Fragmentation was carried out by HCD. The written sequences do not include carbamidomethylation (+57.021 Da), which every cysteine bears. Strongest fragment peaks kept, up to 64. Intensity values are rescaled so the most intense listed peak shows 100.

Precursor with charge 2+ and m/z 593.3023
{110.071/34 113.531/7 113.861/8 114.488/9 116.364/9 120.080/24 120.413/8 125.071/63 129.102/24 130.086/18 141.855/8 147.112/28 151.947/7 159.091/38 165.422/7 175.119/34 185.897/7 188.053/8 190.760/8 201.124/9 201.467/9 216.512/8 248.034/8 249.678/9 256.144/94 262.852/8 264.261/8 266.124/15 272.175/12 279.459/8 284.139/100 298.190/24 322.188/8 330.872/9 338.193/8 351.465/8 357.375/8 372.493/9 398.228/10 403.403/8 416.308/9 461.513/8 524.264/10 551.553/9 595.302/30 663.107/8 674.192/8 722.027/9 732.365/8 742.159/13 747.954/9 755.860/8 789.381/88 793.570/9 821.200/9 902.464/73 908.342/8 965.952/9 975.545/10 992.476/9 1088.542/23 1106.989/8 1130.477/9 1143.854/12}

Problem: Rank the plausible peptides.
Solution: PWLGHAMAFR, probability 0.99

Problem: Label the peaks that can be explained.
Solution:
110.071	immonium H
120.080	immonium F
159.091	immonium W
175.119	y1
256.144	a2
266.124	GHA internal
284.139	b2
322.188	y2
524.264	y4
595.302	y5
732.365	y6
789.381	y7
902.464	y8
1088.542	y9

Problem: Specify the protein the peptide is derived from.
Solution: 7-alpha-hydroxycholest-4-en-3-one 12-alpha-hydroxylase (CYP8B1, Q9UNU6), residues 41 to 50.

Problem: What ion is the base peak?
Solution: m/z 284.139 is b2: the first 2 residues (PW), charge 1+.

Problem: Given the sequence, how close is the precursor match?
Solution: Since the calculated m/z is 593.3029, the error works out to -1.1 ppm.